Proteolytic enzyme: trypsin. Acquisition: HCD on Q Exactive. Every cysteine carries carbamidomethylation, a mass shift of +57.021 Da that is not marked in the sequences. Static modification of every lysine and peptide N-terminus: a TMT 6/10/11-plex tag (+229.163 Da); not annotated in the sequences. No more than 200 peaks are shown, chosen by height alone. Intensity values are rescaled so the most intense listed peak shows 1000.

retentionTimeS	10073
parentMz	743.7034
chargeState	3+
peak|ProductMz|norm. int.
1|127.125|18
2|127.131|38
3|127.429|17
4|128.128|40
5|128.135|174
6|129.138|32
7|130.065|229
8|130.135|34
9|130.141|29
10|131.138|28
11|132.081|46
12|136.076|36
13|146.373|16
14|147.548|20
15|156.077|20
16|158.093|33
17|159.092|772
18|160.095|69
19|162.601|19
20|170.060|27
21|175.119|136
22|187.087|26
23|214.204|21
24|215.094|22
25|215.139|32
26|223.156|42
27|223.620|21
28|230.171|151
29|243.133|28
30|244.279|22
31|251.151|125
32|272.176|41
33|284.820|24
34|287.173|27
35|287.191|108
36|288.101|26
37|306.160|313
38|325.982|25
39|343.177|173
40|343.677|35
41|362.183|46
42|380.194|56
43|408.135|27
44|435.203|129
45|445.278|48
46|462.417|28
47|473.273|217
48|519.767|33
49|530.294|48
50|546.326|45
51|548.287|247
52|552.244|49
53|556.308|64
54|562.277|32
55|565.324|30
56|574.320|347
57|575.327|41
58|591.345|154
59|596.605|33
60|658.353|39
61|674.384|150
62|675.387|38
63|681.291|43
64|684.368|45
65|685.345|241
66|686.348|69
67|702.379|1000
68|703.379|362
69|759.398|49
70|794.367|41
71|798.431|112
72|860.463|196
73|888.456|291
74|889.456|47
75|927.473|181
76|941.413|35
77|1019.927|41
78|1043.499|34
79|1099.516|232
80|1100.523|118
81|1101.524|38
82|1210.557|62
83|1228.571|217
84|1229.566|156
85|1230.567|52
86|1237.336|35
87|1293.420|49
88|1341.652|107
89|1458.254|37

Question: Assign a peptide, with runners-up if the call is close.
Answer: GWTQWIEGDELHLEMR
Conf.: 99%

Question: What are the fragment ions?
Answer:
* 127.125 = tag reporter
* 127.131 = tag reporter
* 128.128 = tag reporter
* 128.135 = tag reporter
* 129.138 = tag reporter
* 130.135 = tag reporter
* 130.141 = tag reporter
* 131.138 = tag reporter
* 158.093 = y1-NH3
* 159.092 = imm(W)
* 160.095 = imm(W) iso1
* 175.119 = y1
* 215.139 = int IE-CO
* 223.156 = int LH-CO
* 230.171 = whole tag
* 243.133 = int IE
* 251.151 = int LH
* 287.191 = b1
* 306.160 = y2
* 343.177 = y5++
* 343.677 = y5++ iso1
* 362.183 = int ELH-H2O
* 380.194 = int ELH
* 435.203 = y3
* 445.278 = a2
* 473.273 = b2
* 546.326 = a3
* 548.287 = y4
* 556.308 = b3-H2O
* 574.320 = b3
* 575.327 = b3 iso1
* 674.384 = a4
* 675.387 = a4 iso1
* 684.368 = b4-H2O
* 685.345 = y5
* 686.348 = y5 iso1
* 702.379 = b4
* 703.379 = b4 iso1
* 798.431 = y6
* 860.463 = a5
* 888.456 = b5
* 889.456 = b5 iso1
* 927.473 = y7
* 1099.516 = y9
* 1100.523 = y9 iso1
* 1101.524 = y9 iso2
* 1210.557 = y10-H2O
* 1228.571 = y10
* 1229.566 = y10 iso1
* 1230.567 = y10 iso2
* 1341.652 = y11

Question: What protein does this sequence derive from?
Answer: Retinol-binding protein 1 (RBP1, P09455), residues 106 to 121.

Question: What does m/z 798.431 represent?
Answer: The signal at m/z 798.431 corresponds to y6, namely the last 6 residues (LHLEMR), charge 1+.

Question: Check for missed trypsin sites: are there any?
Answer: None were missed.